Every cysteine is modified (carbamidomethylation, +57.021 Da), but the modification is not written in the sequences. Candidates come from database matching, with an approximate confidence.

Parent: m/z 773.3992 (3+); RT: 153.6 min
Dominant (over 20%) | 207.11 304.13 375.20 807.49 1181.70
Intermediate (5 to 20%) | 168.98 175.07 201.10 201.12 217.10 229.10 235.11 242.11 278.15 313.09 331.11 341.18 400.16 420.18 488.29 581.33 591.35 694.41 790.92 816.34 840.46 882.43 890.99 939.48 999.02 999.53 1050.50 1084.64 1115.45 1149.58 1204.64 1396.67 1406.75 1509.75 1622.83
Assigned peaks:
ion	m/z
y2	278.15
y3	375.20
y4	488.29
y10	1084.64
y11	1181.70
y11 2+	591.35
y14 2+	790.92
y15 2+	840.46
y16 2+	890.99
y18 2+	999.02
b2	175.07
b3-H2O	304.13
int(PM-CO)	201.10
int(TV)	201.12
int(SF-CO)	207.11
int(SF-H2O)	217.10
int(PM)	229.10
int(SF)	235.11
int(PPSSVI)	581.33
y18 2+ isotope	999.53
Best match: SSFSETVFDHPPSSVIILPMK, probability 99%
Mods: none
Chemical formula: C106H164N24O32S
Precursor mass error: +4.0 ppm
Cleavages seen: 10 of 20
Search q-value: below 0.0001

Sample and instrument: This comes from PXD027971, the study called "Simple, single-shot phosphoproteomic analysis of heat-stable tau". The study covers Macaca mulatta and Rattus norvegicus. Recorded for this sample: material: dorsolateral prefrontal cortex; time: 25.3 years of age; age group: aged; extract: heat-stable fraction, total lysate (unenriched). The protease here was trypsin. The instrument used was Q Exactive.